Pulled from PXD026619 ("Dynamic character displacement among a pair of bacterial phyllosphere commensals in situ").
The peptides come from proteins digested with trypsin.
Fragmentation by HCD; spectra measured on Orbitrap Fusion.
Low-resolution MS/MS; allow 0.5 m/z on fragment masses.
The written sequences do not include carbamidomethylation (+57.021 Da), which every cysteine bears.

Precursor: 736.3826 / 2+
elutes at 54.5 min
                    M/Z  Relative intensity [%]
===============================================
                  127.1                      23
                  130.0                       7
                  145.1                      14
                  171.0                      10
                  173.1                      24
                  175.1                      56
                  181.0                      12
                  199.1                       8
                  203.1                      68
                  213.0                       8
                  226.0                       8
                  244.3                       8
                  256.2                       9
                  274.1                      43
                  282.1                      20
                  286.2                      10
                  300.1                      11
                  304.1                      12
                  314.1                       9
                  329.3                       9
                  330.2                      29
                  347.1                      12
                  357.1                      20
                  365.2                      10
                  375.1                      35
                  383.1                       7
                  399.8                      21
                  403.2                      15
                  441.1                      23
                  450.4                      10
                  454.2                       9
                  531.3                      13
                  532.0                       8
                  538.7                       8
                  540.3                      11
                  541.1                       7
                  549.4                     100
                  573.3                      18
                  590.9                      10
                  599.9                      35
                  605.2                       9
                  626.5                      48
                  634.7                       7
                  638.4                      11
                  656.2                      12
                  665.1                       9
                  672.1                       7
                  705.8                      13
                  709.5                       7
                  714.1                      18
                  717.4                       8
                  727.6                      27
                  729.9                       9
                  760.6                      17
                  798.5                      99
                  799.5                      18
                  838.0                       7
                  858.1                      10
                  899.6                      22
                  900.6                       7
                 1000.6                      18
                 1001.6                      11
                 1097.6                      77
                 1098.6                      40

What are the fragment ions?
{"403.2": "y3 +IDR", "798.5": "y7", "399.8": "y7++", "899.6": "y8 +T", "450.4": "y8++", "1000.6": "y9 +T", "1097.6": "y10 +P", "549.4": "y10++", "599.9": "y11++ +T", "203.1": "b2 +AM", "274.1": "b3 +A", "375.1": "b4 +T", "626.5": "y12-H2O++", "256.2": "b3-H2O", "357.1": "b4-H2O", "454.2": "b5-H2O", "347.1": "a4", "175.1": "a2 or y1", "573.3": "b6 or y5", "727.6": "precursor-H2O++", "799.5": "y7 iso1", "900.6": "y8 iso1", "1001.6": "y9 iso1", "1098.6": "y10 iso1"}

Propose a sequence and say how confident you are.
AMATPTTPQGIIDR
Estimated confidence: 0.99

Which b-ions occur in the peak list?
b2, b3 and b4.

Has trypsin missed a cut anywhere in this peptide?
Zero.

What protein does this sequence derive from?
Beta-lactamase (NS258_04320, A0A147JB55, Sphingomonas sanguinis), residues 146 to 159.

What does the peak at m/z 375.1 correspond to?
m/z 375.1 is b4: the first 4 residues (AMAT), charge 1+.